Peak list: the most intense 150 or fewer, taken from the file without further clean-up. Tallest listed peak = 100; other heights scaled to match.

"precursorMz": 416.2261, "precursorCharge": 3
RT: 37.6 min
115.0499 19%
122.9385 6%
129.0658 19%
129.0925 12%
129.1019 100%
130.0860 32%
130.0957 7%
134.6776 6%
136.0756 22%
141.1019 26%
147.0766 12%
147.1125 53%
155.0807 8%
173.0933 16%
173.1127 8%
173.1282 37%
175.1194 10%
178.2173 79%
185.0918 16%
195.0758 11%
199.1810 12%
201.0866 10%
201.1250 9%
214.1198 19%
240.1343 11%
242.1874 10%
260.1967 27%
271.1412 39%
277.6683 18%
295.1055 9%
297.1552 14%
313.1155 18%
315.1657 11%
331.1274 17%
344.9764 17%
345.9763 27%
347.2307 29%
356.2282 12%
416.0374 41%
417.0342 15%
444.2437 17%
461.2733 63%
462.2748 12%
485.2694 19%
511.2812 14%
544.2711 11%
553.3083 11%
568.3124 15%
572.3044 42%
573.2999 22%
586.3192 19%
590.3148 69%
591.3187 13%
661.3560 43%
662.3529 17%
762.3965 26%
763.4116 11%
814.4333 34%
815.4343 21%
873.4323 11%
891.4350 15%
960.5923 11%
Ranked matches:
* LK(gg)ETAENSLK: firm
Chemical formula: C52H91N15O20
Mass error: -0.0 ppm
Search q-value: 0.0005
Protein match: Heat shock protein 105 kDa (HSPH1, Q92598)
Position in protein: 125-134
Organism: Homo sapiens
Stretches of unproven order: L1-K2
Identified fragments: 147.1125 is y1; 260.1967 is y2; 347.2307 is y3; 461.2733 is y4; 590.3148 is y5; 661.3560 is y6; 762.3965 is y7; 891.4350 is y8; 356.2282 is b2; 485.2694 is b3; 586.3192 is b4; 129.1019 is y1-18; 130.0860 is y1-17; 242.1874 is y2-18; 444.2437 is y4-17; 572.3044 is y5-18; 873.4323 is y8-18; 568.3124 is b4-18; 297.1552 is NSL-18 internal; 313.1155 is ENS-18 internal; 315.1657 is NSL internal; 331.1274 is ENS internal; 544.2711 is K(gg)ETA internal; 462.2748 is y4 iso1; 591.3187 is y5 iso1

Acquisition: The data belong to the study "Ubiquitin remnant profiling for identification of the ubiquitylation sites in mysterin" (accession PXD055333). Sample: Homo sapiens. Conditions of this sample: strain: HEK293T; material: cells; genotype: mysterin wild type overexpression; extract: K-ε-GG ubiquitin remnant peptide enrichment. The proteins were cleaved with trypsin. The peptide ions were fragmented by HCD; the mass spectrometer was Orbitrap Fusion Lumos.